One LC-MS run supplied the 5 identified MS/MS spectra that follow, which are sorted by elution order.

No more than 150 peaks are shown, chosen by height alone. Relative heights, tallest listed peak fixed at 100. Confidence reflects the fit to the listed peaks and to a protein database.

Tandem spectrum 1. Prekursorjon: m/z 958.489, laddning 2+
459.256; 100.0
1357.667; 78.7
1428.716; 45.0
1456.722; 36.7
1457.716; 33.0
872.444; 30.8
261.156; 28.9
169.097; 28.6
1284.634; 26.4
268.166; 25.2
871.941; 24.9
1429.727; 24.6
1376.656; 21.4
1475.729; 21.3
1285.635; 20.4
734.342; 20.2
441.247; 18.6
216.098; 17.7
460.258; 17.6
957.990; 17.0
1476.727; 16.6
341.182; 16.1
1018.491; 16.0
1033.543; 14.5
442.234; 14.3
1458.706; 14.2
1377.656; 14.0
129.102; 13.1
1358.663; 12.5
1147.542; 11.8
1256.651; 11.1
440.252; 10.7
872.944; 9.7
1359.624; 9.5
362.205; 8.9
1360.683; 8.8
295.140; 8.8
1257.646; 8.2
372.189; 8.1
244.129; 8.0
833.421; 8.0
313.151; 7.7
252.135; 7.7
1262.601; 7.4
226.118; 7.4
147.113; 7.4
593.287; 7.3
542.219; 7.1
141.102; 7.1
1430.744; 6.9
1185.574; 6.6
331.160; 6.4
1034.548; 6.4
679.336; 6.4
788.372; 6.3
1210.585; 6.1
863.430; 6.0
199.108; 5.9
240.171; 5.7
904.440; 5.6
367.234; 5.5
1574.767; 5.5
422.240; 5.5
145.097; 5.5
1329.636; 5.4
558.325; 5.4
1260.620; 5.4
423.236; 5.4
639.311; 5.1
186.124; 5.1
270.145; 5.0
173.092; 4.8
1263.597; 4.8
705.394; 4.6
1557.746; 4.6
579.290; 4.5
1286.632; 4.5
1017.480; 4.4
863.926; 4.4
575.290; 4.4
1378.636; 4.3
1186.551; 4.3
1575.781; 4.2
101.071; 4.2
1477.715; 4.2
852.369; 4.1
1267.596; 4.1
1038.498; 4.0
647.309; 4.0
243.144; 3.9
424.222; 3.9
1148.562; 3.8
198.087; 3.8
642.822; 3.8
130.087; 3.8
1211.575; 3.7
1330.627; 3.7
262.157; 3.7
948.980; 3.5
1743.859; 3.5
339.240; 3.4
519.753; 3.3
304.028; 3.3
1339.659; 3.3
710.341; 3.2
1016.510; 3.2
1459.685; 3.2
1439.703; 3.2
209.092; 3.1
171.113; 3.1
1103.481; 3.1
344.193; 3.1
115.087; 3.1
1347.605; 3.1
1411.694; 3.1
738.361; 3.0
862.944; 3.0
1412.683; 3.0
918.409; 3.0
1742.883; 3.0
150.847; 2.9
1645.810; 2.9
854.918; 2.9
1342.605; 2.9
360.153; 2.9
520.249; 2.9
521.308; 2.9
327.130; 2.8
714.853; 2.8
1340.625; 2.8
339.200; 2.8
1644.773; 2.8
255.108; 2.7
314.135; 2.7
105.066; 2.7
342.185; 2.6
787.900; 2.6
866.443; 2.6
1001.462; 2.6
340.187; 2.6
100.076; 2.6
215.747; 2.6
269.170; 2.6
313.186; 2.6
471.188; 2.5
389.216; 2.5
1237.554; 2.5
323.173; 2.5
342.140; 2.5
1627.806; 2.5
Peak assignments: 129.102 y1-H2O, 130.087 y1-NH3, 141.102 internal-PA-CO, 145.097 a2, 147.113 y1, 169.097 internal-PA, 171.113 internal-AV, 173.092 b2, 198.087 internal-TN-H2O, 199.108 internal-TP, 216.098 internal-TN, 243.144 y2-H2O, 244.129 y2-NH3, 252.135 b3-H2O, 261.156 y2, 262.157 y2 isotope, 268.166 internal-PAV, 269.170 internal-PAV isotope, 270.145 b3, 295.140 internal-PTN-H2O, 313.151 internal-PTN, 313.186 a4, 323.173 b4-H2O, 341.182 b4, 342.185 b4 isotope, 344.193 y3-H2O, 362.205 y3, 367.234 internal-PAVV, 422.240 b5-H2O, 440.252 b5, 441.247 y4-H2O, 442.234 y4-NH3, 459.256 y4, 460.258 y4 isotope, 521.308 b6-H2O, 558.325 y5, 679.336 b13(2+), 705.394 y6, 738.361 y13(2+), 787.900 y14(2+), 862.944 y16-H2O(2+), 863.430 y16-NH3(2+), 863.926 y16-NH3(2+) isotope, 871.941 y16(2+), 872.444 y16(2+) isotope, 872.944 y16(2+) 2nd isotope, 948.980 precursor-H2O(2+), 957.990 precursor(2+), 1016.510 y9-NH3, 1033.543 y9, 1034.548 y9 isotope, 1148.562 y10, 1210.585 b12, 1262.601 y11, 1263.597 y11 isotope, 1339.659 b13-H2O, 1340.625 b13-NH3, 1357.667 b13, 1358.663 b13 isotope, 1359.624 y12-NH3, 1376.656 y12, 1377.656 y12 isotope, 1428.716 a14, 1429.727 a14 isotope, 1439.703 b14-NH3, 1456.722 b14, 1457.716 b14 isotope, 1475.729 y13, 1476.727 y13 isotope, 1557.746 y14-NH3, 1627.806 y15-H2O, 1645.810 y15, 1742.883 y16
Sequence: ATPAVVNNDGRDFVPTNK picked at isotope +1 (very strong, 99%)
Cleavages seen: 14 of 17
Protein's organism: Helicobacter cinaedi

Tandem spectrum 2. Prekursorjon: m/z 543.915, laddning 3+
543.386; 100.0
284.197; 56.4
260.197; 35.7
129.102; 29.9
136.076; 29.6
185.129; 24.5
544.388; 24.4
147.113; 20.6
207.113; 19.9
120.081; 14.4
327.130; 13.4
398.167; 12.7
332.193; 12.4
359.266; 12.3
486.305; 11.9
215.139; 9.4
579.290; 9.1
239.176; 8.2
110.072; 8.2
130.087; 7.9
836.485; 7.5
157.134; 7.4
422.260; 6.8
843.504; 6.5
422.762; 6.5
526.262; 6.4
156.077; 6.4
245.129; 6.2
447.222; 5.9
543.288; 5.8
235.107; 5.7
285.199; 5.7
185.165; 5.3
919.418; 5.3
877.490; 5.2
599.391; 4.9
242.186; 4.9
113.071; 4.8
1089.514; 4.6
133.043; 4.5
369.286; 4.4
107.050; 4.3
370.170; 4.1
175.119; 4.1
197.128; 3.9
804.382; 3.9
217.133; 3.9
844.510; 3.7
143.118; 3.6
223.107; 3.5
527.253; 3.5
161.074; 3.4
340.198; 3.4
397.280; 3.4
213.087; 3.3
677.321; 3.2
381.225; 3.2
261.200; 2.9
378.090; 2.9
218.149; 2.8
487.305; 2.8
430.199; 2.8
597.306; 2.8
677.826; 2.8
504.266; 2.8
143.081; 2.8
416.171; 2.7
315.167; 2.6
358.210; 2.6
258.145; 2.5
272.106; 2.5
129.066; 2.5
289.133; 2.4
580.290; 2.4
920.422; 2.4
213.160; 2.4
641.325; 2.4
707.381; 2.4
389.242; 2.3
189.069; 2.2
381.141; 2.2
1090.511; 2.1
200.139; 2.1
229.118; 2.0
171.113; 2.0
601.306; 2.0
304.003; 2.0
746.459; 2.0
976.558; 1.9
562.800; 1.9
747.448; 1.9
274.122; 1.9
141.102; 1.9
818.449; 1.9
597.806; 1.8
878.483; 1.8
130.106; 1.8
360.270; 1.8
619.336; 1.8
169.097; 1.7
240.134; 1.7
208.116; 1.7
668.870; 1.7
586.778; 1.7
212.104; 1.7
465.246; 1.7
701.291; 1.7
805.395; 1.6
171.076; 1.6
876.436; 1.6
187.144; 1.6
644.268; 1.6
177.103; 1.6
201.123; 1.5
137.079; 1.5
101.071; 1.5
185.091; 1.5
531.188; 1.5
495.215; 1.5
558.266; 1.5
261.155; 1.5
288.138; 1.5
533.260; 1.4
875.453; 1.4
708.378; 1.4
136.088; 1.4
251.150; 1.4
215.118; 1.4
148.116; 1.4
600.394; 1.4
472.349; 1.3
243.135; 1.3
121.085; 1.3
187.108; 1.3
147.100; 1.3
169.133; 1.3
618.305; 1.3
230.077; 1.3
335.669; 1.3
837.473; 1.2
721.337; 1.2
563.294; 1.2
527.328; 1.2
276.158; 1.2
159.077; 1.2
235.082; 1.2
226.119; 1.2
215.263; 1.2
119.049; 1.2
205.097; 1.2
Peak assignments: 110.072 Imm-H, 129.102 y1-H2O, 130.087 y1-NH3, 130.106 y1-H2O isotope, 136.076 Imm-Y, 137.079 Imm-Y isotope, 147.113 y1, 148.116 y1 isotope, 207.113 a2, 208.116 a2 isotope, 235.107 b2, 258.145 y2-H2O, 276.158 y2, 288.138 b3-H2O, 389.242 y3, 504.266 y4, 641.325 y5, 804.382 y6, 919.418 y7, 920.422 y7 isotope, 1089.514 y9, 1090.511 y9 isotope
Sequence: AYASM[Oxidation]GLDYHDIEK picked at isotope +1 (strong, 95%)
Cleavages seen: 9 of 13

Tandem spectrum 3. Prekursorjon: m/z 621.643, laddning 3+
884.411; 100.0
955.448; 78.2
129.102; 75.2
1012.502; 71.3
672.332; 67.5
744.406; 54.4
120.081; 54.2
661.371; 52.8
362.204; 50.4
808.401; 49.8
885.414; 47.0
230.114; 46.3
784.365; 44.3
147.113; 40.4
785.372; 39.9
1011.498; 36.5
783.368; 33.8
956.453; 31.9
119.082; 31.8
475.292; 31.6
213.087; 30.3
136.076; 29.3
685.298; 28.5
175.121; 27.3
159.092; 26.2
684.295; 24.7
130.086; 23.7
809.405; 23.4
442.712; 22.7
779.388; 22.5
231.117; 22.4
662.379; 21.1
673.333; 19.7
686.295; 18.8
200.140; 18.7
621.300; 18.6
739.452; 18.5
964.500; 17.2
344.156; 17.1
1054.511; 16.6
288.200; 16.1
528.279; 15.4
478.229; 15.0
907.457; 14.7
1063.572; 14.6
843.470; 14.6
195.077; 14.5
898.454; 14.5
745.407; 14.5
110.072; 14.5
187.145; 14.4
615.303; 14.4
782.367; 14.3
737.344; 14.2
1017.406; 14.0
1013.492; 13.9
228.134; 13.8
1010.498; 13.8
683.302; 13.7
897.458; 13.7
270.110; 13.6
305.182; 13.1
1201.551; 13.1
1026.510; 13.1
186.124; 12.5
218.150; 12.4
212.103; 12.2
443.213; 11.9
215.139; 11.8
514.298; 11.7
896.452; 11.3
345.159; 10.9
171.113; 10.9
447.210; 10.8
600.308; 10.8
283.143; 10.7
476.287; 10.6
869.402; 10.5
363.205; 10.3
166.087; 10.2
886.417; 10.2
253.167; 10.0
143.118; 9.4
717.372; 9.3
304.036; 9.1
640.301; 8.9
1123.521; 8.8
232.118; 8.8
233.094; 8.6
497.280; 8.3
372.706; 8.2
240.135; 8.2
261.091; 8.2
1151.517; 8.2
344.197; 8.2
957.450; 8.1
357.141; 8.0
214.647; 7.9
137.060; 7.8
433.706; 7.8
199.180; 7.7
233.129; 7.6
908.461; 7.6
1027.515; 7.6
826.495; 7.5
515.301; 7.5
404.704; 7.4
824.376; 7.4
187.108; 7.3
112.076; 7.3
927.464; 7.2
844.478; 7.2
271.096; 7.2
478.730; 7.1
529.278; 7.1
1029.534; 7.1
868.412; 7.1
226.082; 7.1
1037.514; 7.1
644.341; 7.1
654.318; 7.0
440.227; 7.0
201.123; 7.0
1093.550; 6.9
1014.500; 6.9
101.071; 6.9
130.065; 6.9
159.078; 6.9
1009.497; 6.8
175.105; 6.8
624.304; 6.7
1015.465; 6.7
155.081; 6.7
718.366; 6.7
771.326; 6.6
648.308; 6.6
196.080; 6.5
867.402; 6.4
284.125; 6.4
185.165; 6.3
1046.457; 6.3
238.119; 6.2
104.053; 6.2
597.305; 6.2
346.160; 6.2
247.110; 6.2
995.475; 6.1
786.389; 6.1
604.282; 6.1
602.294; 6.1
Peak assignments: 104.053 Imm-M, 129.102 y1-H2O, 130.086 y1-NH3, 147.113 y1, 159.092 Imm-W, 200.140 y2-H2O, 201.123 y2-NH3, 218.150 y2, 253.167 b2-NH3, 270.110 internal-GPD, 284.125 internal-PDA, 305.182 y3, 344.197 y4-H2O, 357.141 internal-SGPD, 362.204 y4, 363.205 y4 isotope, 372.706 y7-CH4SO(2+), 404.704 y7(2+), 433.706 b8-H2O(2+), 442.712 b8(2+), 443.213 b8(2+) isotope, 447.210 internal-M[Oxidation]WI, 475.292 y5, 478.229 b9(2+), 478.730 b9(2+) isotope, 528.279 b4, 529.278 b4 isotope, 597.305 b5-H2O, 615.303 b5, 624.304 y12(2+), 644.341 y6-NH3, 654.318 b6-H2O, 661.371 y6, 662.379 y6 isotope, 672.332 b6, 673.333 b6 isotope, 744.406 y7-CH4SO, 745.407 y7-CH4SO isotope, 808.401 y7, 809.405 y7 isotope, 843.470 y8-CH4SO, 844.478 y8-CH4SO isotope, 884.411 b8, 885.414 b8 isotope, 886.417 b8 2nd isotope, 955.448 b9, 956.453 b9 isotope, 957.450 b9 2nd isotope, 1029.534 y10-CH4SO, 1054.511 b10, 1201.551 b11
Sequence: IREESGPDAVM[Oxidation]WIGSAK picked at isotope +1 (very strong, 99%)
Cleavages seen: 12 of 16
Protein's organism: Helicobacter cinaedi

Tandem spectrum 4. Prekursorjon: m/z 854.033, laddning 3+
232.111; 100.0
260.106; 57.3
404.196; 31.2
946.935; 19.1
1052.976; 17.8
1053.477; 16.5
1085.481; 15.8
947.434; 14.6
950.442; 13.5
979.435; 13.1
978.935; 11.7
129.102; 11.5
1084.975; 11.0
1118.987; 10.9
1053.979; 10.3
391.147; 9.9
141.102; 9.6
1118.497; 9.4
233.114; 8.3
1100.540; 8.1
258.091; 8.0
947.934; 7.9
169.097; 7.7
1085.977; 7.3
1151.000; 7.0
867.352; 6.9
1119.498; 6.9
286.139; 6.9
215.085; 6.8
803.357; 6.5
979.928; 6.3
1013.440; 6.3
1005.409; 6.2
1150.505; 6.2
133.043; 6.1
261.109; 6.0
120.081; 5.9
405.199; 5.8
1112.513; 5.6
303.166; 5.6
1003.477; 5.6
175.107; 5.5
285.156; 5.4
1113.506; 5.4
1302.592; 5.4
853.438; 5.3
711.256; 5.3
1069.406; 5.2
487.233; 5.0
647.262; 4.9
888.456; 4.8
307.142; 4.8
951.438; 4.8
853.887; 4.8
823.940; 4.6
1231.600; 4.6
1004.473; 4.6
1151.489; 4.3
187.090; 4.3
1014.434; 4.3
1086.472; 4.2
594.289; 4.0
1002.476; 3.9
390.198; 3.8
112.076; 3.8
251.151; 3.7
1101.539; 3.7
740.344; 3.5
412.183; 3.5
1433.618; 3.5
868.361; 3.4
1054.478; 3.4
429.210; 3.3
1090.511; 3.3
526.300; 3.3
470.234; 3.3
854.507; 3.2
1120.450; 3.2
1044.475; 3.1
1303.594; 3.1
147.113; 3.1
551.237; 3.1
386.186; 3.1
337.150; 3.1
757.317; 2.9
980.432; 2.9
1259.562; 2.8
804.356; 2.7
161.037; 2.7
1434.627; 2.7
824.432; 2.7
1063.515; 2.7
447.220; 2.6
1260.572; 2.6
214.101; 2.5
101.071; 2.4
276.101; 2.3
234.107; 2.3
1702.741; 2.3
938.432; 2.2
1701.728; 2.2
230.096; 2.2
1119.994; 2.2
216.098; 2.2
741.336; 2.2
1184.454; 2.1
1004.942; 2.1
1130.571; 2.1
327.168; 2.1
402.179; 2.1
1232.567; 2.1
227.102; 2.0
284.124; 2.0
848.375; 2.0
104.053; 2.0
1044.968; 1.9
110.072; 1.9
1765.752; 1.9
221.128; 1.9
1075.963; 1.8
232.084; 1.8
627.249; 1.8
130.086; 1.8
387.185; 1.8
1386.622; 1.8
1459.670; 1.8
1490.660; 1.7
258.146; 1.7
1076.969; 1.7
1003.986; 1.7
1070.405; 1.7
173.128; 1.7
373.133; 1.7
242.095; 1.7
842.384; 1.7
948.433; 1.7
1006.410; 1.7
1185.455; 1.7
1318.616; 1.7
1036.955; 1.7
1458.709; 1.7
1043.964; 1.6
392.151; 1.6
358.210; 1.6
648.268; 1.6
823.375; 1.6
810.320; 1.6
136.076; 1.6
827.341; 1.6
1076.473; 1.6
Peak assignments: 104.053 Imm-M, 120.081 Imm-F, 129.102 y1-H2O, 130.086 y1-NH3, 133.043 a1, 147.113 y1, 230.096 internal-PC[Carbamidomethyl]-CO, 232.111 a2, 233.114 a2 isotope, 242.095 b2-H2O, 258.091 internal-PC[Carbamidomethyl], 260.106 b2, 261.109 b2 isotope, 307.142 y2, 373.133 b3-H2O, 386.186 y3-H2O, 387.185 y3-H2O isotope, 391.147 b3, 392.151 b3 isotope, 404.196 y3, 405.199 y3 isotope, 470.234 internal-PDTR, 487.233 y4-CH4SO, 551.237 y4, 647.262 y5-CH4SO, 648.268 y5-CH4SO isotope, 711.256 y5, 803.357 y7-CH4SO, 804.356 y7-CH4SO isotope, 810.320 y6, 867.352 y7, 868.361 y7 isotope, 946.935 y17-CH4SO(2+), 947.434 y17-CH4SO(2+) isotope, 947.934 y17-CH4SO(2+) 2nd isotope, 948.433 y17-CH4SO(2+) 3rd isotope, 978.935 y17(2+), 979.435 y17(2+) isotope, 979.928 y17(2+) 2nd isotope, 980.432 y17(2+) 3rd isotope, 1004.942 b18(2+), 1005.409 y9-CH4SO, 1006.410 y9-CH4SO isotope, 1052.976 y19-CH4SO(2+), 1053.477 y19-CH4SO(2+) isotope, 1053.979 y19-CH4SO(2+) 2nd isotope, 1054.478 y19-CH4SO(2+) 3rd isotope, 1069.406 y9, 1070.405 y9 isotope, 1075.963 y19-H2O(2+), 1076.473 y19-H2O(2+) isotope, 1076.969 y19-H2O(2+) 2nd isotope, 1084.975 y19(2+), 1085.481 y19(2+) isotope, 1085.977 y19(2+) 2nd isotope, 1086.472 y19(2+) 3rd isotope, 1118.497 y20-CH4SO(2+), 1150.505 y20(2+), 1151.000 y20(2+) isotope, 1184.454 y10, 1185.455 y10 isotope, 1490.660 b13
Sequence: C[Carbamidomethyl]VMPDTRPGITFDSDGVC[Carbamidomethyl]M[Oxidation]PC[Carbamidomethyl]K picked at isotope +1 (very strong, 99%)
Cleavages seen: 12 of 21

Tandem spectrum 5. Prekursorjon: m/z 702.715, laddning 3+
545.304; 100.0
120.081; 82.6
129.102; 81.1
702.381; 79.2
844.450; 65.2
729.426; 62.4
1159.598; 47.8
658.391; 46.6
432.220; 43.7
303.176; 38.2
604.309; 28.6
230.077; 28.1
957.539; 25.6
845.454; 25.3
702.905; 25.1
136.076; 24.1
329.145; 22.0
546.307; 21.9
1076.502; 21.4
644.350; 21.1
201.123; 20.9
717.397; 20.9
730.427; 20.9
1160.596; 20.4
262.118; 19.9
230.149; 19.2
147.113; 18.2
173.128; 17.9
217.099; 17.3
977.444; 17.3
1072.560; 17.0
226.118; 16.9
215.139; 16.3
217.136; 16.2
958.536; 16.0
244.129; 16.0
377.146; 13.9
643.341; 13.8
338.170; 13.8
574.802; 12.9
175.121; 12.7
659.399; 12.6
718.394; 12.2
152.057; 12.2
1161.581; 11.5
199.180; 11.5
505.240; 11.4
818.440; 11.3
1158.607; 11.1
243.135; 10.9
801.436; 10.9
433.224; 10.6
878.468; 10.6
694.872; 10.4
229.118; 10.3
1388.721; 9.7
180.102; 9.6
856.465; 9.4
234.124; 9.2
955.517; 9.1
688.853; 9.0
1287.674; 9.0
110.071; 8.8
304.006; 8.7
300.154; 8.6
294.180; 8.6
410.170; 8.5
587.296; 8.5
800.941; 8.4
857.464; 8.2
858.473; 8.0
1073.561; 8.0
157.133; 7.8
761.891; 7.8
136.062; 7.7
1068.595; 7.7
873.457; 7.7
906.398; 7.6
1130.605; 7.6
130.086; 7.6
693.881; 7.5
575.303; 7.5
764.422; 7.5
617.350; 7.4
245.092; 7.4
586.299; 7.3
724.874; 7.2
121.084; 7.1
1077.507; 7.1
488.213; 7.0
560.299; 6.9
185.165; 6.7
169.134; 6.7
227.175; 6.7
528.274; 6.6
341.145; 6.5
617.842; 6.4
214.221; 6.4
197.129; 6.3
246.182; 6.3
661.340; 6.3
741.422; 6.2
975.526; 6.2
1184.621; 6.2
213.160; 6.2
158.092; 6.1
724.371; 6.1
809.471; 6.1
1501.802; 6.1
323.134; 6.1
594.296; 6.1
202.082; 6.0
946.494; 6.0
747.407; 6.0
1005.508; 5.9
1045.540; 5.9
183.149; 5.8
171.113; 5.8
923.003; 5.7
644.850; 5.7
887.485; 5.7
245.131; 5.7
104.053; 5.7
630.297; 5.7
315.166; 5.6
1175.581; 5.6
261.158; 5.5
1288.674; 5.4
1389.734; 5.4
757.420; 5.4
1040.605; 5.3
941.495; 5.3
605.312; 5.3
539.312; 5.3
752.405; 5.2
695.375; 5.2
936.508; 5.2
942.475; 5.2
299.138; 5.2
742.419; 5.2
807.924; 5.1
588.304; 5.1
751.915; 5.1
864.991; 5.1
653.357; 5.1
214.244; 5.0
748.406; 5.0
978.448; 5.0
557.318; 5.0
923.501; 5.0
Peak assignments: 120.081 Imm-F, 121.084 Imm-F isotope, 158.092 y1-NH3, 175.121 y1, 185.165 internal-VI-CO, 197.129 internal-IT-H2O, 199.180 internal-IL-CO, 201.123 internal-DL-CO, 202.082 internal-ND-CO, 213.160 internal-VI, 215.139 internal-IT, 227.175 internal-IL, 229.118 internal-DL, 230.077 internal-ND, 230.149 internal-TK, 234.124 a2, 243.135 internal-LE, 244.129 internal-DK, 245.092 b2-NH3, 245.131 internal-DK isotope, 262.118 b2, 300.154 internal-LDA, 303.176 y3, 377.146 b3, 432.220 y4, 433.224 y4 isotope, 488.213 b4-NH3, 505.240 b4, 528.274 y5-NH3, 545.304 y5, 546.307 y5 isotope, 574.802 b10(2+), 575.303 b10(2+) isotope, 586.299 b5-H2O, 604.309 b5, 605.312 b5 isotope, 644.350 y12(2+), 644.850 y12(2+) isotope, 653.357 y18(3+), 658.391 y6, 659.399 y6 isotope, 688.853 b12(2+), 694.872 y13(2+), 695.375 y13(2+) isotope, 702.381 precursor(3+), 717.397 b6, 718.394 b6 isotope, 724.371 b13(2+), 724.874 b13(2+) isotope, 729.426 y7, 730.427 y7 isotope, 800.941 y15(2+), 801.436 y15(2+) isotope, 818.440 b7, 844.450 y8, 845.454 y8 isotope, 864.991 y16(2+), 957.539 y9, 958.536 y9 isotope, 1072.560 y10, 1073.561 y10 isotope, 1130.605 b10-H2O, 1159.598 y11, 1160.596 y11 isotope, 1287.674 y12, 1288.674 y12 isotope, 1388.721 y13, 1389.734 y13 isotope, 1501.802 y14
Sequence: FNDKVITKSDLDAILEAGR picked at isotope +1 (very strong, 99%)
Cleavages seen: 17 of 18
Protein's organism: Helicobacter cinaedi

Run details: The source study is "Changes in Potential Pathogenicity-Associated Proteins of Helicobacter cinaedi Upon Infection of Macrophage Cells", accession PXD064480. The sample under study is from Helicobacter cinaedi CCUG 18818 = ATCC BAA-847. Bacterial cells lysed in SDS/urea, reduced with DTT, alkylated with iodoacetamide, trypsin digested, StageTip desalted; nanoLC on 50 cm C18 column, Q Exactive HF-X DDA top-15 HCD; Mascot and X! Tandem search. Conditions of this sample: strain: ATCC BAA-847. Cleavage enzyme: trypsin.